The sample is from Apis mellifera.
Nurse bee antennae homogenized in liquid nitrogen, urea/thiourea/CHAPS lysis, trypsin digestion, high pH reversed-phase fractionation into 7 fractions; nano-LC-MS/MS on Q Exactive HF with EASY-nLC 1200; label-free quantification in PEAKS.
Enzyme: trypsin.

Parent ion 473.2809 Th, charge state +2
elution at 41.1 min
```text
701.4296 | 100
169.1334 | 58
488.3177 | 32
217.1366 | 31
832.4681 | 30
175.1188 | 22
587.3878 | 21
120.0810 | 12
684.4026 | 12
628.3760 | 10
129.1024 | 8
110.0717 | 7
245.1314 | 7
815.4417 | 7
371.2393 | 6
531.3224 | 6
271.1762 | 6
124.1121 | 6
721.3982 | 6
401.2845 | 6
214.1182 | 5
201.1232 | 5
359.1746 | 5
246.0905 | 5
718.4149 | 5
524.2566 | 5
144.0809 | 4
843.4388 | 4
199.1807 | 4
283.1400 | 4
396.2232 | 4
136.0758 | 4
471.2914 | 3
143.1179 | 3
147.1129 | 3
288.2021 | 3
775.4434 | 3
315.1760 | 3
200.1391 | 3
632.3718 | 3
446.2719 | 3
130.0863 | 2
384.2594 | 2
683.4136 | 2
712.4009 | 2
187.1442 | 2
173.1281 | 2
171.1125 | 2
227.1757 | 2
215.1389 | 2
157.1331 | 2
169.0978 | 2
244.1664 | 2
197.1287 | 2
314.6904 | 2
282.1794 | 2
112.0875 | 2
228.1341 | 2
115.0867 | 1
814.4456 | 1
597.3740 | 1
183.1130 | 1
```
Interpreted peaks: y1 = 175.1188 | y2 = 288.2021 | y3 = 401.2845 | y4 = 488.3177 | y5 = 587.3878 | y6 = 701.4296 | y7 = 832.4681 | b2 = 245.1314 | b3 = 359.1746 | y2-NH3 = 271.1762 | y3-NH3 = 384.2594 | y4-NH3 = 471.2914 | y6-H2O = 683.4136 | y6-NH3 = 684.4026 | y7-NH3 = 815.4417 | a2 = 217.1366 | int. SL-CO = 173.1281 | int. SL-H2O = 183.1130 | int. LL-CO = 199.1807 | int. SL = 201.1232 | int. NV = 214.1182 | int. LL = 227.1757 | int. MN = 246.0905 | immonium R-NH3 = 112.0875
Assignment: LMNVSLLR (firm, 99%)
Formula: C41H76N12O11S | Intensity explained: 61% | Bond coverage: 7 of 7 | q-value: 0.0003 | Measured neutral mass: 944.547 Da